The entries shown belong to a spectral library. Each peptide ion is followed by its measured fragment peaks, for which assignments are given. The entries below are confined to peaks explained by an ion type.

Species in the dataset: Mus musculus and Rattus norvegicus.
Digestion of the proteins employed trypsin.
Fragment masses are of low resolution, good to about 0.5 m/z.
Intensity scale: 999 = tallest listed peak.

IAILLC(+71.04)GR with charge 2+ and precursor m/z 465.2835
816.53 <95> <y7+>, 745.48 <513> <y6+>, 633.33 <14> <y5+ M+1>, 632.39 <692> <y5+>, 524.37 <152> <b5+>, 520.31 <11> <y4+ M+1>,
519.31 <999> <y4+>, 496.39 <65> <a5+>, 411.30 <270> <b4+>, 406.20 <450> <y3+>, 383.30 <126> <a4+>, 373.24 <338> <y6++>,
298.18 <327> <b3+>, 232.10 <40> <y2+>, 185.08 <175> <b2+>
Assignment confidence: 0.90